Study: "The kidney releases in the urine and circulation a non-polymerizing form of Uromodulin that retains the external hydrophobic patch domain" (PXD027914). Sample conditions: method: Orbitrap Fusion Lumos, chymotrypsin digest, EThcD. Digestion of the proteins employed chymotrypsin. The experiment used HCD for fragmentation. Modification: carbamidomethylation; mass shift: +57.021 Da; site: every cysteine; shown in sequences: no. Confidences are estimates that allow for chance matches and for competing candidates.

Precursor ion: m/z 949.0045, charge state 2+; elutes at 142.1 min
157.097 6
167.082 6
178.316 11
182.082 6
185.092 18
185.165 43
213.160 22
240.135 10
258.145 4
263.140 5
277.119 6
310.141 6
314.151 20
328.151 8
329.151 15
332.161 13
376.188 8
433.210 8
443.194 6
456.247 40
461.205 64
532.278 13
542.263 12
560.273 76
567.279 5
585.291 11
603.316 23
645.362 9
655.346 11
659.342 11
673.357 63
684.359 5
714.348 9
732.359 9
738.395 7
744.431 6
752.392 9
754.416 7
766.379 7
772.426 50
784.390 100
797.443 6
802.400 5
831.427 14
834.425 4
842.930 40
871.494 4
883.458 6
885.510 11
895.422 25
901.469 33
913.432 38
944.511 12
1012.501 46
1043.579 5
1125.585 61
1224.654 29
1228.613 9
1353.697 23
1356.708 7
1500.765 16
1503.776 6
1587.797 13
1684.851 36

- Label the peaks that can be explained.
  182.08 = y(1) +Y; 329.15 = y(2) +F; 784.39 = y(6); 913.43 = y(7) +E; 1012.50 = y(8) +V; 1125.59 = y(9) +I; 1224.65 = y(10) +V; 1353.70 = y(11) +E; 1500.77 = y(12) +F; 1587.80 = y(13) +S; 1684.85 = y(14) +P; 842.93 = y(14)^2; 213.16 = b(2) +VL; 673.36 = b(6); 772.43 = b(7) +V; 885.51 = b(8) +I; 766.38 = y(6)-H2O; 895.42 = y(7)-H2O; 655.35 = b(6)-H2O; 754.42 = b(7)-H2O; 185.17 = a(2); 645.36 = a(6); 744.43 = a(7); 157.10 = PS-CO internal; 167.08 = PS-H2O internal; 185.09 = PS internal; 240.14 = EK-H2O internal; 258.15 = EK internal; 277.12 = FE internal; 310.14 = EPT-H2O internal; 314.15 = PSF-H2O internal; 328.15 = EPT internal; 332.16 = PSF internal; 376.19 = FEV internal; 456.25 = PTEK internal; 461.21 = PSFE internal; 560.27 = PSFEV internal; 603.32 = PTEKF internal

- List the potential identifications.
  VLPSFEVIVEPTEKFY 99%

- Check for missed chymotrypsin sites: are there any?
  Yes; the enzyme missed 2, after F5 and F15.